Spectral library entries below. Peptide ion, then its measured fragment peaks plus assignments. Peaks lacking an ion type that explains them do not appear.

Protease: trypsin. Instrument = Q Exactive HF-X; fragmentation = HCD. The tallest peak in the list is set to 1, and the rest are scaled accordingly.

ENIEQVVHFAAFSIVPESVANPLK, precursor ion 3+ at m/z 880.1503
```text
m/z: 954.537 Int.: 1.00 [y9]
m/z: 477.772 Int.: 0.32 [y9^2]
m/z: 120.083 Int.: 0.27 [imm(F)]
m/z: 727.867 Int.: 0.23 [b13-18^2]
m/z: 1053.607 Int.: 0.18 [y10]
m/z: 619.820 Int.: 0.14 [b11^2]
m/z: 1238.631 Int.: 0.11 [b11]
m/z: 1454.730 Int.: 0.10 [b13-18]
m/z: 584.299 Int.: 0.09 [b10^2]
m/z: 244.096 Int.: 0.08 [b2]
m/z: 357.254 Int.: 0.08 [y3]
m/z: 598.292 Int.: 0.07 [internal-PESVAN]
m/z: 227.106 Int.: 0.07 [internal-PE]
m/z: 527.304 Int.: 0.07 [y10^2]
m/z: 1167.595 Int.: 0.07 [b10]
m/z: 471.299 Int.: 0.06 [y4]
m/z: 736.868 Int.: 0.06 [b13^2]
m/z: 542.336 Int.: 0.05 [y5]
m/z: 857.482 Int.: 0.05 [y8]
m/z: 357.180 Int.: 0.04 [b3]
m/z: 201.126 Int.: 0.04 [internal-SI]
m/z: 1385.701 Int.: 0.04 [b12]
m/z: 1149.589 Int.: 0.04 [b10-18]
m/z: 199.110 Int.: 0.04 [internal-PE-28]
m/z: 1567.799 Int.: 0.04 [b14-18]
m/z: 693.351 Int.: 0.04 [b12^2]
m/z: 575.794 Int.: 0.03 [b10-17^2]
m/z: 226.085 Int.: 0.03 [b2-18]
m/z: 1472.741 Int.: 0.03 [b13]
m/z: 147.114 Int.: 0.03 [y1]
m/z: 1220.611 Int.: 0.03 [b11-18]
m/z: 575.294 Int.: 0.03 [b10-18^2]
m/z: 1096.547 Int.: 0.03 [b9]
m/z: 1166.688 Int.: 0.03 [y11]
m/z: 937.513 Int.: 0.03 [y9-17]
m/z: 641.401 Int.: 0.03 [y6]
m/z: 339.169 Int.: 0.03 [b3-18]
```
ID confidence: fairly confident, 90%